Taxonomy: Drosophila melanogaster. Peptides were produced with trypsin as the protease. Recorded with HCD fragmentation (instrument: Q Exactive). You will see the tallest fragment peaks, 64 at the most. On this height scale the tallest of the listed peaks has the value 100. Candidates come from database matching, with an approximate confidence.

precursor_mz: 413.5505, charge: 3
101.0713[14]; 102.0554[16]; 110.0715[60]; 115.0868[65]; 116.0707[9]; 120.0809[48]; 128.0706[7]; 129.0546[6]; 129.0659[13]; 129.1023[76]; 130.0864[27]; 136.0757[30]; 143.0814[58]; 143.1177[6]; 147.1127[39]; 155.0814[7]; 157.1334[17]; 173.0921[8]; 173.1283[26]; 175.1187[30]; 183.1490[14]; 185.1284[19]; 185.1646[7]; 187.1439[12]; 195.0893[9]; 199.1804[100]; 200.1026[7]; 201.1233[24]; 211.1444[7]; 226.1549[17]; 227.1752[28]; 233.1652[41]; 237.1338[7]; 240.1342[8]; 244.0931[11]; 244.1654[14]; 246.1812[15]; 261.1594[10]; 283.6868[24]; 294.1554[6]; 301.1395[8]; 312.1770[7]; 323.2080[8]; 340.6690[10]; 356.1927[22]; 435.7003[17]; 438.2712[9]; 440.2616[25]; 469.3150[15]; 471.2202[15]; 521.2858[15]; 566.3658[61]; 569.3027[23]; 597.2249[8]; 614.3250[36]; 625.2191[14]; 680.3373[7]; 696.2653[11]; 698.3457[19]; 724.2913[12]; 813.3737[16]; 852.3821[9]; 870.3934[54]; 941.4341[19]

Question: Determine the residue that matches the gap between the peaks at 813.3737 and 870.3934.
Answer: Gap of 57.0197 observed, consistent with residue mass 57.0215 for glycine (G).

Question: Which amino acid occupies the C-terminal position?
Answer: K (lysine).

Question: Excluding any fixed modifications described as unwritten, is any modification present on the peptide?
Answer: No modifications to list.

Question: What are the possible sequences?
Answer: {"LLAAGDEEGHVK": "99%"}

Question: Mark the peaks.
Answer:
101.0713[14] ?; 102.0554[16] Imm-E; 110.0715[60] Imm-H; 115.0868[65] ?; 116.0707[9] ?; 120.0809[48] ?; 128.0706[7] ?; 129.0546[6] ?; 129.0659[13] ?; 129.1023[76] y1-H2O; 130.0864[27] y1-NH3; 136.0757[30] ?; 143.0814[58] ?; 143.1177[6] ?; 147.1127[39] y1; 155.0814[7] ?; 157.1334[17] ?; 173.0921[8] ?; 173.1283[26] ?; 175.1187[30] ?; 183.1490[14] ?; 185.1284[19] ?; 185.1646[7] ?; 187.1439[12] ?; 195.0893[9] ?; 199.1804[100] a2; 200.1026[7] internal AAG; 201.1233[24] ?; 211.1444[7] ?; 226.1549[17] ?; 227.1752[28] b2; 233.1652[41] ?; 237.1338[7] ?; 240.1342[8] ?; 244.0931[11] internal AGD; 244.1654[14] ?; 246.1812[15] y2; 261.1594[10] ?; 283.6868[24] ?; 294.1554[6] internal GHV; 301.1395[8] ?; 312.1770[7] ?; 323.2080[8] ?; 340.6690[10] y6-H2O++; 356.1927[22] ?; 435.7003[17] y8++; 438.2712[9] ?; 440.2616[25] y4; 469.3150[15] ?; 471.2202[15] y9++; 521.2858[15] ?; 566.3658[61] ?; 569.3027[23] y5; 597.2249[8] ?; 614.3250[36] ?; 625.2191[14] ?; 680.3373[7] y6-H2O; 696.2653[11] ?; 698.3457[19] y6; 724.2913[12] ?; 813.3737[16] y7; 852.3821[9] y8-H2O; 870.3934[54] y8; 941.4341[19] y9

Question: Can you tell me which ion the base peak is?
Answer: m/z 199.1804, ion a2, the first 2 residues (LL), charge 1+, minus CO.